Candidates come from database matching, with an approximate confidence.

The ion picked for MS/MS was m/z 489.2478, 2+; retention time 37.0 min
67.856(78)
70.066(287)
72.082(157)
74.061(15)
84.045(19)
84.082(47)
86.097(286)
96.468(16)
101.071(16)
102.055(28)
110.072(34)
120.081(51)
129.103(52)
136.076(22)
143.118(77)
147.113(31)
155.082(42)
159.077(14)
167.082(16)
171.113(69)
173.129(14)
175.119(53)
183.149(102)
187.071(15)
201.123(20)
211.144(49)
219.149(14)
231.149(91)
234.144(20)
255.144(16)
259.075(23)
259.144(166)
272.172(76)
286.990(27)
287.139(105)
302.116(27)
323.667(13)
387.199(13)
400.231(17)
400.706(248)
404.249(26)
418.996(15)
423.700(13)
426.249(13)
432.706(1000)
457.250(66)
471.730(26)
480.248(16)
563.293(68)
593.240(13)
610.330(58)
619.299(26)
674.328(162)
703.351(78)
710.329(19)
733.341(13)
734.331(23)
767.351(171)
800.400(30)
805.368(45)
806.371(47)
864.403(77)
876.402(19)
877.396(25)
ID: LPGM[+15.9949]YQPR
Match confidence: confident
PTMs: oxidation on M4; Chemical formula: C43H68N12O12S; Share of listed intensity explained: 62%; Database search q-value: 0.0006; Species: Pristionchus pacificus; Observed mass: 976.481 Da; Residues whose order the peaks leave open: none
Labelled peaks: {"70.07": "immonium P", "84.05": "immonium Q-NH3", "86.10": "immonium L/I", "101.07": "immonium Q", "136.08": "immonium Y", "155.08": "internal-PG", "175.12": "y1", "183.15": "a2", "211.14": "b2", "255.14": "y2-NH3", "272.17": "y2", "302.12": "internal-PGM[+15.9949]", "400.23": "y3", "400.71": "y7-CH4SO++", "432.71": "y7++", "457.25": "precursor-CH4SO++", "563.29": "y4", "593.24": "internal-PGM[+15.9949]YQ", "703.35": "y6-CH4SO", "710.33": "y5", "767.35": "y6", "800.40": "y7-CH4SO", "864.40": "y7"}

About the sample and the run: Species listed for the study: Caenorhabditis briggsae and Pristionchus pacificus. The study tests whether the nematode GTSF-1 binds the RNA-dependent RNA polymerase RRF-3, rather than PIWI, across nematode species, and maps the binding domain. Immunoprecipitation with mass spectrometry of GTSF-1 from gravid adult lysates of C. briggsae and P. pacificus was compared with rabbit IgG control pull-downs or gtsf-1 deletion animals, with 4 biological replicates. Experimental condition: material: whole animals (gravid adults); genotype: wild type; treatment: IgG control (rabbit IgG); time: adult; extract: immunoprecipitation. Peptides were generated by digestion with trypsin. Fragmentation: HCD; instrument: Q Exactive Plus.